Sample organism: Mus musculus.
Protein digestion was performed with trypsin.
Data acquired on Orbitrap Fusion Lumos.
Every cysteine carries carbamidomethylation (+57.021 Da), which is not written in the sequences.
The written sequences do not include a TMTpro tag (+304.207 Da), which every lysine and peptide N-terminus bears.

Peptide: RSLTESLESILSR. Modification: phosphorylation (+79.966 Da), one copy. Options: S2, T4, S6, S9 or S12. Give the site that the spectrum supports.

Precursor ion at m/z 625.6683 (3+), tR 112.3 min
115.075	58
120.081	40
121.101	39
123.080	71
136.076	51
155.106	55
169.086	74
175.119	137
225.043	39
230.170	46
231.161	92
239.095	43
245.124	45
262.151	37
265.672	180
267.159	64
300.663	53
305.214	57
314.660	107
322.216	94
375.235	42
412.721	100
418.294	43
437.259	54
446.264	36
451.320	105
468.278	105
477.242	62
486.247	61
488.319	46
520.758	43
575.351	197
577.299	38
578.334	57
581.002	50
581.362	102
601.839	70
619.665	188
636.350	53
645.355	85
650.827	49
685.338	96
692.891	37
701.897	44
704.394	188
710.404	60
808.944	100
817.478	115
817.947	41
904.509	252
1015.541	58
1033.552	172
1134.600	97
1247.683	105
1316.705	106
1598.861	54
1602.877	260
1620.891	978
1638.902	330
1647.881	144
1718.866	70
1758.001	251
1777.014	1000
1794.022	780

The modification is placed on S2, which gives RS[Phospho]LTESLESILSR. The signal assigned to b(2)^2 at 314.660, y(10) at 1134.600 and y(11) at 1247.683 is compatible with S2 and not with T4. What is seen for b(2)^2 at 314.660, y(8) at 904.509 and y(9) at 1033.552 fits S2 and does not fit S6. y(5) at 575.351, y(6) at 704.394 and y(8) at 904.509 can be matched with the modification on S2, but not with it on S9.

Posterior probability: 99%
Ion assignments: y(8) (904.509), y(5) (575.351), parent-H2O^3 (619.665), y(6) (704.394), b(2)-H3PO4^2 (265.672), y(9) (1033.552), y(1) (175.119), y(7) (817.478), b(2)^2 (314.660), y(12)-H3PO4 (1316.705), y(11) (1247.683), b(4)-H2O^2 (412.721), y(10) (1134.600), b(9)-H2O^2 (685.338), b(3)-H3PO4^2 (322.216), b(1)^2 (231.161), b(9)-H3PO4^2 (645.355), b(8)-H3PO4^2 (601.839), b(5)-H2O^2 (477.242), b(5)^2 (486.247), y(9)-H2O (1015.541), intact tag (305.214), b(5)-H3PO4^2 (437.259), b(8)^2 (650.827), y(4) (488.319), y(2)-NH3 (245.124), b(10)-H3PO4^2 (701.897), b(6)-H2O^2 (520.758), y(3) (375.235), b(7)-H2O^2 (577.299), y(2) (262.151)